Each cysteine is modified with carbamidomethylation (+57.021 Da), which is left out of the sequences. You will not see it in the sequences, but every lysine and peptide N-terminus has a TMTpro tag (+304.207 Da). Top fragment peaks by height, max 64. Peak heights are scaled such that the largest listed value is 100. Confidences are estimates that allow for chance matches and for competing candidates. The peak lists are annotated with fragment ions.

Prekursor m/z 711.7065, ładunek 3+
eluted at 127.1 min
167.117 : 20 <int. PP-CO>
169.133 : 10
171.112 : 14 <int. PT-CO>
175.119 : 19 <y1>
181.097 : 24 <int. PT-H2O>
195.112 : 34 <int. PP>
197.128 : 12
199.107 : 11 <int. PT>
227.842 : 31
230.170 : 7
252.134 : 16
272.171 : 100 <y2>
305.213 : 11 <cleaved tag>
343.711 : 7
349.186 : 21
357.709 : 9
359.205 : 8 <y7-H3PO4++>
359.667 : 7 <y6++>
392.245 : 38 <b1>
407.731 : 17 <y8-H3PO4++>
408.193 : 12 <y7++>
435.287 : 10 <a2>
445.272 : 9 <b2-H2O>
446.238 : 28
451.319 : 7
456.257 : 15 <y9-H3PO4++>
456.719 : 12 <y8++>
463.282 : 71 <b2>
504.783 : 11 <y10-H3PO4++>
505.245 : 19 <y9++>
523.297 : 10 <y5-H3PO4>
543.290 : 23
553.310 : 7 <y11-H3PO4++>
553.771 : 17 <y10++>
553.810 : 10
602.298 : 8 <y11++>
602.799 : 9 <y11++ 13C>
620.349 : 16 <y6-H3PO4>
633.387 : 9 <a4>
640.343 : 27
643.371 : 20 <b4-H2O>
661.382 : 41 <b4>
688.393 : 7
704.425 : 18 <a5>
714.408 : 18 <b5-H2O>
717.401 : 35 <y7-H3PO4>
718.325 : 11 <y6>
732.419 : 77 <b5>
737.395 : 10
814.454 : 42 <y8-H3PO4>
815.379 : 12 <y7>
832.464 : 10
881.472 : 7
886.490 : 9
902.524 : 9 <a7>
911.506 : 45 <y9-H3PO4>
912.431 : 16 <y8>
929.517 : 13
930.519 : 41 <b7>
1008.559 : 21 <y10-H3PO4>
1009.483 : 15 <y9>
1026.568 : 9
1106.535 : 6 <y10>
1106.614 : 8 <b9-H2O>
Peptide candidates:
1. SAPTAPTPPPPPPPAT[Phospho]PR - 99%
Modifications: phosphorylation on T16; Molecular formula: C88[13C]7H151N22[15N]2O29P; Matched intensity: 78%; Protein match: Zinc finger MYM-type protein 3 (ZMYM3, Q14202)

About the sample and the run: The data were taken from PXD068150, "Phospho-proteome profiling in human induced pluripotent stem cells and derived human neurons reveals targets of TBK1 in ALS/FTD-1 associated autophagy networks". Material from Homo sapiens was analysed. Conditions of this sample: method: TMTpro 18-plex, Orbitrap HCD MS2. The digesting enzyme was trypsin. The data were collected using HCD fragmentation.